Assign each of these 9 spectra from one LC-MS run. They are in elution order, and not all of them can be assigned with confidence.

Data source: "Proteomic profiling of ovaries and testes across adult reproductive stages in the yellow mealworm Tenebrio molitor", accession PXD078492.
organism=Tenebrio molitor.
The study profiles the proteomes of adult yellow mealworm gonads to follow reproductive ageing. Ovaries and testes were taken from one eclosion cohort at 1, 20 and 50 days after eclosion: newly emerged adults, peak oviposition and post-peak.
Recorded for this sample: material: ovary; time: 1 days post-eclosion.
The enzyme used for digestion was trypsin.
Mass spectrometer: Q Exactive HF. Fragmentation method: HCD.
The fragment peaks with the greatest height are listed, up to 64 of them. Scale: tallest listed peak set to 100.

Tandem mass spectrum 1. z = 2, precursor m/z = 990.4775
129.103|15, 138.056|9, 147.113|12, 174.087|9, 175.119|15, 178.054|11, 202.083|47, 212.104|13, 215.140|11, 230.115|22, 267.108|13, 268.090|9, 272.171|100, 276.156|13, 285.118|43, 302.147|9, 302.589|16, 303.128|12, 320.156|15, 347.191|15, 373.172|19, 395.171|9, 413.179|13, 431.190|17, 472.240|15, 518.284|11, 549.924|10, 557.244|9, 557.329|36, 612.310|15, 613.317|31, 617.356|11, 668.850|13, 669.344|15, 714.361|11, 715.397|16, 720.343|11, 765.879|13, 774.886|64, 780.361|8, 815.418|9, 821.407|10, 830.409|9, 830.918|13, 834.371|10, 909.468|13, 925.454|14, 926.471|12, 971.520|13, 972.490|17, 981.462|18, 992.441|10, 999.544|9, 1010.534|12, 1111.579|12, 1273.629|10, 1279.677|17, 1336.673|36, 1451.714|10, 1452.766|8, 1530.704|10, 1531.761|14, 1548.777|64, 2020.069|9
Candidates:
1. NSTQPDGPATTGHGTPIAEK with an M+1 precursor, high, 99%
Protein match: Catalase core domain-containing protein (GEV33_012579, A0A8J6H8U8)
Species: Tenebrio molitor
Neutral mass: 1978.940 Da (M+1 peak)
Peaks accounted for:
129.103|15 "y1-H2O", 138.056|9 "n/a", 147.113|12 "y1", 174.087|9 "a2", 175.119|15 "n/a", 178.054|11 "n/a", 202.083|47 "b2", 212.104|13 "TQ-H2O internal", 215.140|11 "n/a", 230.115|22 "TQ internal", 267.108|13 "n/a", 268.090|9 "n/a", 272.171|100 "n/a", 276.156|13 "y2", 285.118|43 "b3-H2O", 302.147|9 "n/a", 302.589|16 "n/a", 303.128|12 "b3", 320.156|15 "n/a", 347.191|15 "y3", 373.172|19 "n/a", 395.171|9 "n/a", 413.179|13 "b4-H2O", 431.190|17 "b4", 472.240|15 "n/a", 518.284|11 "n/a", 549.924|10 "n/a", 557.244|9 "n/a", 557.329|36 "y5", 612.310|15 "n/a", 613.317|31 "n/a", 617.356|11 "n/a", 668.850|13 "y14^2+", 669.344|15 "n/a", 714.361|11 "n/a", 715.397|16 "y7", 720.343|11 "n/a", 765.879|13 "y16-H2O^2+", 774.886|64 "y16^2+", 780.361|8 "n/a", 815.418|9 "n/a", 821.407|10 "n/a", 830.409|9 "y17-NH3^2+", 830.918|13 "y17-NH3^2+ iso1", 834.371|10 "n/a", 909.468|13 "y9", 925.454|14 "n/a", 926.471|12 "n/a", 971.520|13 "n/a", 972.490|17 "n/a", 981.462|18 "precursor-NH3^2+", 992.441|10 "n/a", 999.544|9 "n/a", 1010.534|12 "y10", 1111.579|12 "y11", 1273.629|10 "n/a", 1279.677|17 "y13", 1336.673|36 "y14", 1451.714|10 "y15", 1452.766|8 "n/a", 1530.704|10 "n/a", 1531.761|14 "y16-NH3", 1548.777|64 "y16", 2020.069|9 "n/a"

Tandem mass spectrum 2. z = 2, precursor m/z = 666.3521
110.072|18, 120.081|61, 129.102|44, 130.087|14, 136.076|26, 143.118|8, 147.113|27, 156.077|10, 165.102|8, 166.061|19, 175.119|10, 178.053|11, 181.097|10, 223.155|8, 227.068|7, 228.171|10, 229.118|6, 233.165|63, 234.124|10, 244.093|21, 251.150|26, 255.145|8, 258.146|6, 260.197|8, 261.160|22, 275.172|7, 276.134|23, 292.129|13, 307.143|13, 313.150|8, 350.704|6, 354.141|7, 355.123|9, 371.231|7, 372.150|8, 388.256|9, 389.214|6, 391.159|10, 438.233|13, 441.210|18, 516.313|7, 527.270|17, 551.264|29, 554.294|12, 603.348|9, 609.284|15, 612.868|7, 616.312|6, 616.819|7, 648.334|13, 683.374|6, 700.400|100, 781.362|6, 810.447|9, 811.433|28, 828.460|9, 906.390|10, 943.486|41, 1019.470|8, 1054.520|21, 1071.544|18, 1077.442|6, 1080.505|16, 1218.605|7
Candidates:
1. IFQDQPSQQLK, medium, 75%
2. something unlisted, very low, 25%
Neutral mass: 1330.690 Da
Peaks accounted for:
110.072|18 "n/a", 120.081|61 "immonium F", 129.102|44 "y1-H2O", 130.087|14 "y1-NH3", 136.076|26 "n/a", 143.118|8 "n/a", 147.113|27 "y1", 156.077|10 "n/a", 165.102|8 "n/a", 166.061|19 "n/a", 175.119|10 "n/a", 178.053|11 "n/a", 181.097|10 "n/a", 223.155|8 "n/a", 227.068|7 "n/a", 228.171|10 "n/a", 229.118|6 "n/a", 233.165|63 "a2", 234.124|10 "n/a", 244.093|21 "QD internal", 251.150|26 "n/a", 255.145|8 "n/a", 258.146|6 "n/a", 260.197|8 "y2", 261.160|22 "b2", 275.172|7 "n/a", 276.134|23 "FQ internal", 292.129|13 "n/a", 307.143|13 "n/a", 313.150|8 "QPS internal", 350.704|6 "y6^2+", 354.141|7 "n/a", 355.123|9 "n/a", 371.231|7 "y3-NH3", 372.150|8 "QDQ internal", 388.256|9 "y3", 389.214|6 "n/a", 391.159|10 "FQD internal", 438.233|13 "n/a", 441.210|18 "QPSQ internal", 516.313|7 "y4", 527.270|17 "y9-H2O^2+", 551.264|29 "n/a", 554.294|12 "PSQQL internal", 603.348|9 "y5", 609.284|15 "n/a", 612.868|7 "n/a", 616.312|6 "n/a", 616.819|7 "n/a", 648.334|13 "n/a", 683.374|6 "y6-NH3", 700.400|100 "y6", 781.362|6 "n/a", 810.447|9 "y7-H2O", 811.433|28 "y7-NH3", 828.460|9 "y7", 906.390|10 "n/a", 943.486|41 "y8", 1019.470|8 "n/a", 1054.520|21 "y9-NH3", 1071.544|18 "y9", 1077.442|6 "n/a", 1080.505|16 "n/a", 1218.605|7 "y10"

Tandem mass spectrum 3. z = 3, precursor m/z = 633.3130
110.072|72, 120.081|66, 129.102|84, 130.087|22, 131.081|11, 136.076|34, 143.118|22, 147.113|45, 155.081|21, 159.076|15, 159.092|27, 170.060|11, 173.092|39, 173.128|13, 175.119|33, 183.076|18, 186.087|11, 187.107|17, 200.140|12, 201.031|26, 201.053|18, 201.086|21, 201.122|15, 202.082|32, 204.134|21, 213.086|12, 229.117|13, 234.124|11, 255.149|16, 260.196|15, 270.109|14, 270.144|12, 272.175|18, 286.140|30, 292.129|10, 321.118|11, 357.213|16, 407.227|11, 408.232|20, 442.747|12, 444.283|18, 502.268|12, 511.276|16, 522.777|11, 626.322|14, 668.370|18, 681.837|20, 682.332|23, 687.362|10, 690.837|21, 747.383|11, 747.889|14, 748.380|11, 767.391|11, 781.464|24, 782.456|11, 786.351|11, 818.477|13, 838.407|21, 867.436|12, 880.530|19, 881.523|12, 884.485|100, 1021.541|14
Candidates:
1. EASNIETEHPEEAAVIR with an M+3 precursor, fairly high, 90%
Protein match: Spectrin beta chain, non-erythrocytic 2 (GEV33_002989, A0A8J6LI77)
Species: Tenebrio molitor
Neutral mass: 1896.917 Da (M+3 peak)
Peaks accounted for:
110.072|72 "immonium H", 120.081|66 "n/a", 129.102|84 "n/a", 130.087|22 "n/a", 131.081|11 "n/a", 136.076|34 "n/a", 143.118|22 "n/a", 147.113|45 "n/a", 155.081|21 "n/a", 159.076|15 "n/a", 159.092|27 "n/a", 170.060|11 "n/a", 173.092|39 "a2", 173.128|13 "n/a", 175.119|33 "y1", 183.076|18 "b2-H2O", 186.087|11 "n/a", 187.107|17 "n/a", 200.140|12 "n/a", 201.031|26 "n/a", 201.053|18 "n/a", 201.086|21 "b2", 201.122|15 "n/a", 202.082|32 "n/a", 204.134|21 "n/a", 213.086|12 "n/a", 229.117|13 "n/a", 234.124|11 "n/a", 255.149|16 "n/a", 260.196|15 "n/a", 270.109|14 "b3-H2O", 270.144|12 "n/a", 272.175|18 "n/a", 286.140|30 "n/a", 292.129|10 "n/a", 321.118|11 "n/a", 357.213|16 "n/a", 407.227|11 "n/a", 408.232|20 "n/a", 442.747|12 "y8^2+", 444.283|18 "n/a", 502.268|12 "y9-H2O^2+", 511.276|16 "y9^2+", 522.777|11 "n/a", 626.322|14 "y11^2+", 668.370|18 "n/a", 681.837|20 "y12-H2O^2+", 682.332|23 "y12-NH3^2+", 687.362|10 "n/a", 690.837|21 "y12^2+", 747.383|11 "y13^2+", 747.889|14 "y13^2+ iso1", 748.380|11 "n/a", 767.391|11 "n/a", 781.464|24 "n/a", 782.456|11 "n/a", 786.351|11 "n/a", 818.477|13 "n/a", 838.407|21 "n/a", 867.436|12 "n/a", 880.530|19 "n/a", 881.523|12 "n/a", 884.485|100 "y8", 1021.541|14 "y9"

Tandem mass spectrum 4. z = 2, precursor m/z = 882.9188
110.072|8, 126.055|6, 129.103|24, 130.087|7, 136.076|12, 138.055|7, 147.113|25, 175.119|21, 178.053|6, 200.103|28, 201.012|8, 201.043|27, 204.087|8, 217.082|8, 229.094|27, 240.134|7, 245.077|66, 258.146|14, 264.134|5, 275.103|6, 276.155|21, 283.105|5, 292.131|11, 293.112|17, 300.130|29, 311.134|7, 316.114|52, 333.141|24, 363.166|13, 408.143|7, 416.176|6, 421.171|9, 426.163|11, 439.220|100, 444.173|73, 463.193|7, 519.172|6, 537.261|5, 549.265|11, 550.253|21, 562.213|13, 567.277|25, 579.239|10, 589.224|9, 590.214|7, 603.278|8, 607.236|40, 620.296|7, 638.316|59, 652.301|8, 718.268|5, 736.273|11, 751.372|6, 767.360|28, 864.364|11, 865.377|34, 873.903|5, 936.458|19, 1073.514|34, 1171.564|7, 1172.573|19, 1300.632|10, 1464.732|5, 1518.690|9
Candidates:
1. NNAYQVHANVFNTDR with an M+2 precursor, high, 99%
Protein match: Multiple inositol polyphosphate phosphatase 1 (GEV33_012415, A0A8J6H952)
Species: Tenebrio molitor
Neutral mass: 1763.823 Da (M+2 peak)
Peaks accounted for:
110.072|8 "immonium H", 126.055|6 "n/a", 129.103|24 "n/a", 130.087|7 "n/a", 136.076|12 "immonium Y", 138.055|7 "n/a", 147.113|25 "n/a", 175.119|21 "y1", 178.053|6 "n/a", 200.103|28 "n/a", 201.012|8 "n/a", 201.043|27 "n/a", 204.087|8 "n/a", 217.082|8 "n/a", 229.094|27 "b2", 240.134|7 "n/a", 245.077|66 "n/a", 258.146|14 "n/a", 264.134|5 "n/a", 275.103|6 "n/a", 276.155|21 "n/a", 283.105|5 "b3-NH3", 292.131|11 "n/a", 293.112|17 "n/a", 300.130|29 "b3", 311.134|7 "n/a", 316.114|52 "n/a", 333.141|24 "n/a", 363.166|13 "n/a", 408.143|7 "n/a", 416.176|6 "n/a", 421.171|9 "n/a", 426.163|11 "n/a", 439.220|100 "n/a", 444.173|73 "n/a", 463.193|7 "b4", 519.172|6 "n/a", 537.261|5 "y9^2+", 549.265|11 "n/a", 550.253|21 "n/a", 562.213|13 "n/a", 567.277|25 "n/a", 579.239|10 "n/a", 589.224|9 "n/a", 590.214|7 "n/a", 603.278|8 "n/a", 607.236|40 "n/a", 620.296|7 "n/a", 638.316|59 "n/a", 652.301|8 "y5", 718.268|5 "n/a", 736.273|11 "n/a", 751.372|6 "y6", 767.360|28 "n/a", 864.364|11 "n/a", 865.377|34 "n/a", 873.903|5 "n/a", 936.458|19 "y8", 1073.514|34 "y9", 1171.564|7 "n/a", 1172.573|19 "y10", 1300.632|10 "y11", 1464.732|5 "n/a", 1518.690|9 "n/a"

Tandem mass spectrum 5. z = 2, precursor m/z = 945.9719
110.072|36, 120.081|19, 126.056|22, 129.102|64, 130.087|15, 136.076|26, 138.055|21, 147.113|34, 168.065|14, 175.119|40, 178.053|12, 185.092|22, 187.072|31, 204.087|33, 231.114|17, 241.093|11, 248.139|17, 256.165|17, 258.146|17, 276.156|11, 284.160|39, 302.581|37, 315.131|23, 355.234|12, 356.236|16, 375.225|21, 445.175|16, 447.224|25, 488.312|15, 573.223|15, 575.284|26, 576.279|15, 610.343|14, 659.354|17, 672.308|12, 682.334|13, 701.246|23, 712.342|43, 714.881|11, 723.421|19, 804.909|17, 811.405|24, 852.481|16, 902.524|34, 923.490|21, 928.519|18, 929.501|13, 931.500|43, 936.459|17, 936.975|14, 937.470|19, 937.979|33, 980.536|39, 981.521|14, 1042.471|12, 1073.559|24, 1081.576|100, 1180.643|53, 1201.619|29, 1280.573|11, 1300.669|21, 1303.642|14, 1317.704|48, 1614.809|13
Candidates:
1. QFGEQVQNQSQQLVEK with an M+1 precursor, high, 99%
Protein match: CXXC-type zinc finger protein 1 (GEV33_012019, A0A8J6H2V5)
Species: Tenebrio molitor
Neutral mass: 1889.929 Da (M+1 peak)
Peaks accounted for:
110.072|36 "n/a", 120.081|19 "immonium F", 126.056|22 "n/a", 129.102|64 "y1-H2O", 130.087|15 "y1-NH3", 136.076|26 "n/a", 138.055|21 "n/a", 147.113|34 "y1", 168.065|14 "n/a", 175.119|40 "n/a", 178.053|12 "n/a", 185.092|22 "n/a", 187.072|31 "n/a", 204.087|33 "n/a", 231.114|17 "n/a", 241.093|11 "n/a", 248.139|17 "a2", 256.165|17 "n/a", 258.146|17 "y2-H2O", 276.156|11 "y2", 284.160|39 "n/a", 302.581|37 "n/a", 315.131|23 "GEQ internal", 355.234|12 "n/a", 356.236|16 "n/a", 375.225|21 "y3", 445.175|16 "b4-NH3", 447.224|25 "n/a", 488.312|15 "y4", 573.223|15 "b5-NH3", 575.284|26 "n/a", 576.279|15 "n/a", 610.343|14 "n/a", 659.354|17 "n/a", 672.308|12 "b6-NH3", 682.334|13 "n/a", 701.246|23 "n/a", 712.342|43 "n/a", 714.881|11 "y12^2+", 723.421|19 "n/a", 804.909|17 "n/a", 811.405|24 "n/a", 852.481|16 "n/a", 902.524|34 "n/a", 923.490|21 "n/a", 928.519|18 "n/a", 929.501|13 "n/a", 931.500|43 "n/a", 936.459|17 "precursor-H2O^2+", 936.975|14 "precursor-NH3^2+", 937.470|19 "precursor-NH3^2+ iso1", 937.979|33 "precursor-NH3^2+ iso2", 980.536|39 "n/a", 981.521|14 "n/a", 1042.471|12 "b9-NH3", 1073.559|24 "y9", 1081.576|100 "n/a", 1180.643|53 "n/a", 1201.619|29 "y10", 1280.573|11 "n/a", 1300.669|21 "y11", 1303.642|14 "n/a", 1317.704|48 "n/a", 1614.809|13 "b14"

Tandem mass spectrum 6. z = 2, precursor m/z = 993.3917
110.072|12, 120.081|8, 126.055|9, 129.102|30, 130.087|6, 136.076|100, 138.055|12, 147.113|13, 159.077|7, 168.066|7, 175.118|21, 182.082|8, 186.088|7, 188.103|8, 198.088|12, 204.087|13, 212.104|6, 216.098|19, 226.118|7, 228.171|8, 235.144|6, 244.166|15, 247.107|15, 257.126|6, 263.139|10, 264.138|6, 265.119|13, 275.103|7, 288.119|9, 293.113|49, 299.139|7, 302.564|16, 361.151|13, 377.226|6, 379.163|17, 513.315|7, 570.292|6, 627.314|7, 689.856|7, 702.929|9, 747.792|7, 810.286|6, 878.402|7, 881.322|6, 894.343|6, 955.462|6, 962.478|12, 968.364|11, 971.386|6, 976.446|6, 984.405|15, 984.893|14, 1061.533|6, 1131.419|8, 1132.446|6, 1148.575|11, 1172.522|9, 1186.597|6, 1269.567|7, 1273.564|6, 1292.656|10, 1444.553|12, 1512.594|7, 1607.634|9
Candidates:
1. QSYYGQQYSAGQEYEY + a sodium ion in place of a proton (+21.982 Da) (site open), fairly high, 85%
2. something unlisted, very low, 15%
Protein match: 86 kDa early-staged encapsulation inducing protein (enp-6, Q9Y1W5)
Species: Tenebrio molitor
Neutral mass: 1984.769 Da
Peaks accounted for:
110.072|12 "n/a", 120.081|8 "n/a", 126.055|9 "n/a", 129.102|30 "n/a", 130.087|6 "n/a", 136.076|100 "immonium Y", 138.055|12 "n/a", 147.113|13 "n/a", 159.077|7 "SA internal", 168.066|7 "n/a", 175.118|21 "n/a", 182.082|8 "y1", 186.088|7 "GQ internal", 188.103|8 "a2", 198.088|12 "b2-H2O", 204.087|13 "n/a", 212.104|6 "n/a", 216.098|19 "b2", 226.118|7 "n/a", 228.171|8 "n/a", 235.144|6 "n/a", 244.166|15 "n/a", 247.107|15 "n/a", 257.126|6 "QQ internal", 263.139|10 "n/a", 264.138|6 "n/a", 265.119|13 "n/a", 275.103|7 "n/a", 288.119|9 "n/a", 293.113|49 "y2-H2O", 299.139|7 "n/a", 302.564|16 "n/a", 361.151|13 "b3-H2O", 377.226|6 "n/a", 379.163|17 "b3", 513.315|7 "n/a", 570.292|6 "n/a", 627.314|7 "n/a", 689.856|7 "n/a", 702.929|9 "n/a", 747.792|7 "n/a", 810.286|6 "y6", 878.402|7 "n/a", 881.322|6 "y7", 894.343|6 "n/a", 955.462|6 "n/a", 962.478|12 "n/a", 968.364|11 "y8", 971.386|6 "n/a", 976.446|6 "n/a", 984.405|15 "precursor-H2O^2+", 984.893|14 "precursor-NH3^2+", 1061.533|6 "n/a", 1131.419|8 "y9", 1132.446|6 "n/a", 1148.575|11 "n/a", 1172.522|9 "n/a", 1186.597|6 "n/a", 1269.567|7 "n/a", 1273.564|6 "n/a", 1292.656|10 "n/a", 1444.553|12 "y12", 1512.594|7 "b13", 1607.634|9 "y13"

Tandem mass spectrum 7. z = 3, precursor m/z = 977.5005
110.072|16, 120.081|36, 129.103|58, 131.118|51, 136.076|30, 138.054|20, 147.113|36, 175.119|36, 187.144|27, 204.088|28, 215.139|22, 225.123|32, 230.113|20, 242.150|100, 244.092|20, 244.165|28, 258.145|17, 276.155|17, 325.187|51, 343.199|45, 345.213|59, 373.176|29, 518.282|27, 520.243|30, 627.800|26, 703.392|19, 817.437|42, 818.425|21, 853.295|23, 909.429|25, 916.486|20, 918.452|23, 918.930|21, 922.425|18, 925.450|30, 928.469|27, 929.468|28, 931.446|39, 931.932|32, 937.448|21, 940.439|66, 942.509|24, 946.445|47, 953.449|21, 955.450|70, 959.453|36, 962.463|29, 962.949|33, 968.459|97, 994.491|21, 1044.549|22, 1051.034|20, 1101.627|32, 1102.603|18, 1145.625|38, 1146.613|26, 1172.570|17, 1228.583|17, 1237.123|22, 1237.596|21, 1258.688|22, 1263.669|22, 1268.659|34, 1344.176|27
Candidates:
1. IQTIENELDQTQEQLTQVNGKLEEK with an M+2 precursor, high, 98%
Protein match: Tropomyosin (GEV33_004513, A0A8J6HQ45)
Species: Tenebrio molitor
Neutral mass: 2929.480 Da (M+2 peak)
Peaks accounted for:
110.072|16 "n/a", 120.081|36 "n/a", 129.103|58 "y1-H2O", 131.118|51 "n/a", 136.076|30 "n/a", 138.054|20 "n/a", 147.113|36 "y1", 175.119|36 "n/a", 187.144|27 "n/a", 204.088|28 "n/a", 215.139|22 "n/a", 225.123|32 "b2-NH3", 230.113|20 "n/a", 242.150|100 "b2", 244.092|20 "n/a", 244.165|28 "n/a", 258.145|17 "y2-H2O", 276.155|17 "y2", 325.187|51 "b3-H2O", 343.199|45 "b3", 345.213|59 "n/a", 373.176|29 "n/a", 518.282|27 "y4", 520.243|30 "n/a", 627.800|26 "n/a", 703.392|19 "y6", 817.437|42 "y7", 818.425|21 "n/a", 853.295|23 "n/a", 909.429|25 "n/a", 916.486|20 "n/a", 918.452|23 "n/a", 918.930|21 "n/a", 922.425|18 "n/a", 925.450|30 "n/a", 928.469|27 "y16-NH3^2+", 929.468|28 "n/a", 931.446|39 "n/a", 931.932|32 "n/a", 937.448|21 "n/a", 940.439|66 "n/a", 942.509|24 "n/a", 946.445|47 "n/a", 953.449|21 "n/a", 955.450|70 "n/a", 959.453|36 "n/a", 962.463|29 "n/a", 962.949|33 "n/a", 968.459|97 "n/a", 994.491|21 "y17^2+", 1044.549|22 "y9", 1051.034|20 "y18^2+", 1101.627|32 "n/a", 1102.603|18 "n/a", 1145.625|38 "y10", 1146.613|26 "n/a", 1172.570|17 "y20^2+", 1228.583|17 "y21-NH3^2+", 1237.123|22 "y21^2+", 1237.596|21 "n/a", 1258.688|22 "y11", 1263.669|22 "n/a", 1268.659|34 "n/a", 1344.176|27 "y23^2+"

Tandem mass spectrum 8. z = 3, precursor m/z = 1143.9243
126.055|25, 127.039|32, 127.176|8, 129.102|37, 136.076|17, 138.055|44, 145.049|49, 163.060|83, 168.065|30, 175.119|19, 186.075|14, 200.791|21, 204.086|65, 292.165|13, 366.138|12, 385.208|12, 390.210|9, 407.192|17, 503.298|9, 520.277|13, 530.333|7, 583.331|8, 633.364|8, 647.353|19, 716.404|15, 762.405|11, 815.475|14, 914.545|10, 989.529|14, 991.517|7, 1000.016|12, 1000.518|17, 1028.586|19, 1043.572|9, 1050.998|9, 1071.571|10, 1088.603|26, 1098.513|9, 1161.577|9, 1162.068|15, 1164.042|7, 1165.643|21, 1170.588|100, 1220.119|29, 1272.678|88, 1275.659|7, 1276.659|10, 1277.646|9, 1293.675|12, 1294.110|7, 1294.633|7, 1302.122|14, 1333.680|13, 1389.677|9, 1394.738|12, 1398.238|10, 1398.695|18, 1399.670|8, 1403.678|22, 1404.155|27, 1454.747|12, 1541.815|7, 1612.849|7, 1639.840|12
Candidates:
1. YKDILENLVPEDEKEAFTQHNVVNVLTNR with an M+2 precursor, high, 99%
Protein match: CRAL-TRIO domain-containing protein (GEV33_010640, A0A8J6L9N4)
Species: Tenebrio molitor
Neutral mass: 3428.751 Da (M+2 peak)
Peaks accounted for:
126.055|25 "n/a", 127.039|32 "n/a", 127.176|8 "n/a", 129.102|37 "n/a", 136.076|17 "immonium Y", 138.055|44 "n/a", 145.049|49 "n/a", 163.060|83 "n/a", 168.065|30 "n/a", 175.119|19 "y1", 186.075|14 "n/a", 200.791|21 "n/a", 204.086|65 "n/a", 292.165|13 "b2", 366.138|12 "n/a", 385.208|12 "n/a", 390.210|9 "y3", 407.192|17 "b3", 503.298|9 "y4", 520.277|13 "b4", 530.333|7 "n/a", 583.331|8 "y10^2+", 633.364|8 "b5", 647.353|19 "y11^2+", 716.404|15 "y6", 762.405|11 "b6", 815.475|14 "y7", 914.545|10 "y8", 989.529|14 "b8", 991.517|7 "y17-NH3^2+", 1000.016|12 "y17^2+", 1000.518|17 "y17^2+ iso1", 1028.586|19 "y9", 1043.572|9 "n/a", 1050.998|9 "n/a", 1071.571|10 "b9-NH3", 1088.603|26 "b9", 1098.513|9 "n/a", 1161.577|9 "y20-H2O^2+", 1162.068|15 "y20-NH3^2+", 1164.042|7 "n/a", 1165.643|21 "y10", 1170.588|100 "y20^2+", 1220.119|29 "y21^2+", 1272.678|88 "n/a", 1275.659|7 "n/a", 1276.659|10 "y22^2+", 1277.646|9 "n/a", 1293.675|12 "n/a", 1294.110|7 "n/a", 1294.633|7 "n/a", 1302.122|14 "n/a", 1333.680|13 "y23^2+", 1389.677|9 "y24-NH3^2+", 1394.738|12 "y12", 1398.238|10 "n/a", 1398.695|18 "n/a", 1399.670|8 "n/a", 1403.678|22 "n/a", 1404.155|27 "n/a", 1454.747|12 "y25^2+", 1541.815|7 "y13", 1612.849|7 "y14", 1639.840|12 "n/a"

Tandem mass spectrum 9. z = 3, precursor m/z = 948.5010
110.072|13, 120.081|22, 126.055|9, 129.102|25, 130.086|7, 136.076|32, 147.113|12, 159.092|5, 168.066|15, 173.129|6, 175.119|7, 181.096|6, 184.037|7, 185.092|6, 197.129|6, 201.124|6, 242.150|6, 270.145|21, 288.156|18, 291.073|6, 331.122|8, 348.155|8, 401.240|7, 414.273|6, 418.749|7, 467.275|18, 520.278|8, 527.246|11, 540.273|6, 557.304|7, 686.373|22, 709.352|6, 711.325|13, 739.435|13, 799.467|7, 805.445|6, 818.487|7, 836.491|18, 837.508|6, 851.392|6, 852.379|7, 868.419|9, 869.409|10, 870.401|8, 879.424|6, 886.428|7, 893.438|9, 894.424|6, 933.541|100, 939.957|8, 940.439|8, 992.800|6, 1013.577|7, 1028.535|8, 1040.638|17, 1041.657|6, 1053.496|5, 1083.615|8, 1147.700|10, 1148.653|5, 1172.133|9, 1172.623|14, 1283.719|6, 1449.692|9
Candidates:
1. LTNGNTN(+0.98)GLPSPVTNDVTLPPPVEGPLK with an M+1 precursor, medium, 65%
2. LTN(+0.98)GNTNGLPSPVTNDVTLPPPVEGPLK with an M+1 precursor, very low, 20%
3. LTNGN(+0.98)TNGLPSPVTNDVTLPPPVEGPLK with an M+1 precursor, very low, 5%
Protein match: Uncharacterized protein (GEV33_013945, A0A8J6L5X4)
Species: Tenebrio molitor
Neutral mass: 2842.481 Da (M+1 peak)
Peaks accounted for, assuming the first:
110.072|13 "n/a", 120.081|22 "n/a", 126.055|9 "n/a", 129.102|25 "y1-H2O", 130.086|7 "y1-NH3", 136.076|32 "n/a", 147.113|12 "y1", 159.092|5 "n/a", 168.066|15 "n/a", 173.129|6 "n/a", 175.119|7 "n/a", 181.096|6 "n/a", 184.037|7 "n/a", 185.092|6 "n/a", 197.129|6 "b2-H2O", 201.124|6 "n/a", 242.150|6 "n/a", 270.145|21 "n/a", 288.156|18 "n/a", 291.073|6 "n/a", 331.122|8 "n/a", 348.155|8 "n/a", 401.240|7 "n/a", 414.273|6 "y4", 418.749|7 "y8^2+", 467.275|18 "y9^2+", 520.278|8 "PPPVE internal", 527.246|11 "PVTND internal", 540.273|6 "n/a", 557.304|7 "n/a", 686.373|22 "n/a", 709.352|6 "n/a", 711.325|13 "n/a", 739.435|13 "y7", 799.467|7 "n/a", 805.445|6 "n/a", 818.487|7 "y8-H2O", 836.491|18 "y8", 837.508|6 "n/a", 851.392|6 "n/a", 852.379|7 "n/a", 868.419|9 "b9-H2O", 869.409|10 "b9-NH3", 870.401|8 "n/a", 879.424|6 "n/a", 886.428|7 "b9", 893.438|9 "n/a", 894.424|6 "n/a", 933.541|100 "y9", 939.957|8 "n/a", 940.439|8 "n/a", 992.800|6 "n/a", 1013.577|7 "n/a", 1028.535|8 "n/a", 1040.638|17 "n/a", 1041.657|6 "n/a", 1053.496|5 "b11-NH3", 1083.615|8 "n/a", 1147.700|10 "n/a", 1148.653|5 "n/a", 1172.133|9 "y23^2+", 1172.623|14 "n/a", 1283.719|6 "n/a", 1449.692|9 "n/a"